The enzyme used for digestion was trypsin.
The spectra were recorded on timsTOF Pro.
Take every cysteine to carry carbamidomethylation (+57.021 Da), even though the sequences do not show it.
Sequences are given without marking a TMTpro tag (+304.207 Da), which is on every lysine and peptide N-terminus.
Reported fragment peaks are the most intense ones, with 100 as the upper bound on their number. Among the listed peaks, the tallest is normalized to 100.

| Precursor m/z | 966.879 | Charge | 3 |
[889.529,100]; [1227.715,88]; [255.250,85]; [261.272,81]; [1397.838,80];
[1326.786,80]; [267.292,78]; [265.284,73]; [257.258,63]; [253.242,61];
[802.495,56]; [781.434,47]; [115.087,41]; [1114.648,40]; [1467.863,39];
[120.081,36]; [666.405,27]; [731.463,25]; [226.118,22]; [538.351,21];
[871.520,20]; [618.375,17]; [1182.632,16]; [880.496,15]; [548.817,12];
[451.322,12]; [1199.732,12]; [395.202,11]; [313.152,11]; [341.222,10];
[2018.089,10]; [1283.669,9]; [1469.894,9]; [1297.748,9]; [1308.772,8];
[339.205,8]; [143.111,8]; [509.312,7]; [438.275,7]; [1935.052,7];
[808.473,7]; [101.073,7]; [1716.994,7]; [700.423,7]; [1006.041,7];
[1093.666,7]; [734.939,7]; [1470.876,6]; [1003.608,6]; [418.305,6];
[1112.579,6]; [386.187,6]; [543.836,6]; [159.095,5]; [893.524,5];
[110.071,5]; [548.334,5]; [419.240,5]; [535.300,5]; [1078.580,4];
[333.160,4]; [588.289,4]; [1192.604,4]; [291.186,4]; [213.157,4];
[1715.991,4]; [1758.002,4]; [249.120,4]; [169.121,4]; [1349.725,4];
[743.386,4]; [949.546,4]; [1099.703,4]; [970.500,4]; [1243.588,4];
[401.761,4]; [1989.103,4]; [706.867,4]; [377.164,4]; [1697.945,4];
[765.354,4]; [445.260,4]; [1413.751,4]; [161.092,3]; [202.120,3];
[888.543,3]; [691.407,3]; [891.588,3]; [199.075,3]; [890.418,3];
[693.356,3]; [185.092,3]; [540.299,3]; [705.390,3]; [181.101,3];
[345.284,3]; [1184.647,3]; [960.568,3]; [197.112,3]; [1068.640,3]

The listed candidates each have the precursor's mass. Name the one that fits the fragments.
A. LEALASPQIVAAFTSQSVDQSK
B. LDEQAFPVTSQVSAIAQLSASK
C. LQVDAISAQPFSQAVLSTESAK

Chosen: A (LEALASPQIVAAFTSQSVDQSK).

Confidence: 99%
Peak labels: F immonium (120.081) | SP internal (185.092) | IV internal (213.157) | PQ internal (226.118) | SPQ internal (313.152) | b1+ (418.305) | y1+ (451.322) | y2+ (538.351) | b3+ (618.375) | y3+ (666.405) | y10-H2O++ (706.867) | b4+ (731.463) | y4+ (781.434) | b5+ (802.495) | b6-H2O+ (871.520) | y5+ (880.496) | b6+ (889.529) | y6-H2O+ (949.546) | y7-NH3+ (1078.580) | b8+ (1114.648) | y8+ (1182.632) | a9+ (1199.732) | b9+ (1227.715) | y9+ (1283.669) | b10-H2O+ (1308.772) | b10+ (1326.786) | b11+ (1397.838) | b14+ (1716.994)